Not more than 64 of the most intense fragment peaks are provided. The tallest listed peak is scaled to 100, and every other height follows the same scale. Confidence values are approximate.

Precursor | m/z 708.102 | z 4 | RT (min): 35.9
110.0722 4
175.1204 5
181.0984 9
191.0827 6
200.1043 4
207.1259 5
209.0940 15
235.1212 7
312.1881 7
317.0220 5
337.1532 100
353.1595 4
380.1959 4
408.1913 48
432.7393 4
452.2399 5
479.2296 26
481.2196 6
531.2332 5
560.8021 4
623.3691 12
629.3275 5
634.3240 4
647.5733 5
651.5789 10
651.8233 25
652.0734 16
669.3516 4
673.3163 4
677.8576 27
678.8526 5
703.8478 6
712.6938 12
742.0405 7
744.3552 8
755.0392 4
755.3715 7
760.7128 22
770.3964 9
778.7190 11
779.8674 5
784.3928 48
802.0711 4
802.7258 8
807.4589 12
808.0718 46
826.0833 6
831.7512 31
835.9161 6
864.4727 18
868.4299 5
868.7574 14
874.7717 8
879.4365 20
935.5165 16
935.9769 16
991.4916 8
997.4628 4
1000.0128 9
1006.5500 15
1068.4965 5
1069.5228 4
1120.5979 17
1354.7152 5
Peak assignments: y1 175.1204; y5 623.3691; y5^2+ 312.1881; y7 807.4589; y8 864.4727; y8^2+ 432.7393; y9 935.5165; y10 1006.5500; y11 1120.5979; y11^2+ 560.8021; y12^2+ 629.3275; y13 1354.7152; y13^2+ 677.8576; y13^3+ 452.2399; y15^2+ 770.3964; y16^2+ 835.9161; y17^2+ 879.4365; y18^2+ 935.9769; y19^2+ 1000.0128; y20^3+ 712.6938; y22^3+ 760.7128; y23^3+ 784.3928; y24^3+ 808.0718; y25^3+ 831.7512; b2 209.0940; b3 337.1532; b4 408.1913; b5 479.2296; y13-17^2+ 669.3516; y19-17^2+ 991.4916; b2-18 191.0827; a2 181.0984; a4 380.1959; prec-17^4+ 703.8478; QA internal 200.1043; PH-28 internal 207.1259; PH internal 235.1212; SHQ internal 353.1595; Imm-H 110.0722
ID: [-17.0265]-QPQAAAGSHQLSMGQPHNAAGPSPHTLR [0.99]
Monoisotopic mass: 2828.3525 Da | Bond coverage: 20 of 27 | Protein match: Rho GTPase-activating protein 17 (ARHGAP17, Q68EM7) | Position in protein: 603-630 | Neutral mass: 2828.379 Da | Stretches of unproven order: Q1-P2, G7-S8, G14-Q15, P22-S23, P24-L27

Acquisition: Organism: Homo sapiens. Precursor fragmentation: HCD.